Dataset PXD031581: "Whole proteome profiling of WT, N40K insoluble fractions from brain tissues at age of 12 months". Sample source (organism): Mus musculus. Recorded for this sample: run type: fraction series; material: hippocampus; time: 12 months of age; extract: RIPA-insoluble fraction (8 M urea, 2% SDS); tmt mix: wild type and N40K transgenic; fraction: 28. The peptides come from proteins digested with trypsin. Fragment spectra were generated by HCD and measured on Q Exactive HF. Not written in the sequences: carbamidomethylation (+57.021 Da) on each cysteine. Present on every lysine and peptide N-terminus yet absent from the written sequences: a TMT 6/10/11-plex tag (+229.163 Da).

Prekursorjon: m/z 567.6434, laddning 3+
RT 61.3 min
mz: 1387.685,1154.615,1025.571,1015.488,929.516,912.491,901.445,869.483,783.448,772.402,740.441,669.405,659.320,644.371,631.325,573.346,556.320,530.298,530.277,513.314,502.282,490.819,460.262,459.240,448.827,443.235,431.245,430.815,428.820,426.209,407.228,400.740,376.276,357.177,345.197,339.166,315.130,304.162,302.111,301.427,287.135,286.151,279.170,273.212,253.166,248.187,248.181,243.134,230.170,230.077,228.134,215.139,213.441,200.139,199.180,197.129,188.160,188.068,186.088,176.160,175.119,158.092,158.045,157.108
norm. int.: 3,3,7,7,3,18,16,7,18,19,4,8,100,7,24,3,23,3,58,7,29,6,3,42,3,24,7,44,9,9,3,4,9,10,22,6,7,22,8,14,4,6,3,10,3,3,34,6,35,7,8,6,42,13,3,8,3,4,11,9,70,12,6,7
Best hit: DNAELENLIRER
P(correct): 99%
Mods: only the fixed ones
Molecular formula: C68[13C]4H122N21[15N]O25
Precursor error: +1.6 ppm
Intensity explained: 71%
Precursor neutral mass: 1699.908 Da
Stretches of unproven order: none
Interpreted peaks: 175.12 is y(1)+ +R | 304.16 is y(2)+ +E | 460.26 is y(3)+ +R | 573.35 is y(4)+ +I | 400.74 is y(6)++ +NL | 929.52 is y(7)+ +E | 345.20 is b(1)+ +D | 459.24 is b(2)+ +N | 530.28 is b(3)+ +A | 659.32 is b(4)+ +E | 772.40 is b(5)+ +L | 901.45 is b(6)+ +E | 1015.49 is b(7)+ +N | 157.11 is y(1)-H2O+ | 158.09 is y(1)-NH3+ | 286.15 is y(2)-H2O+ | 287.14 is y(2)-NH3+ | 443.24 is y(3)-NH3+ | 556.32 is y(4)-NH3+ | 669.41 is y(5)-NH3+ | 783.45 is y(6)-NH3+ | 912.49 is y(7)-NH3+ | 1025.57 is y(8)-NH3+ | 1154.62 is y(9)-NH3+ | 431.25 is a(2)+ | 502.28 is a(3)+ | 631.33 is a(4)+ | 186.09 is int. NA | 200.14 is int. NL-CO | 215.14 is int. EL-CO | 228.13 is int. NL | 243.13 is int. EL | 315.13 is int. NAE | 339.17 is int. LEN-H2O | 357.18 is int. LEN | 230.17 is tag ion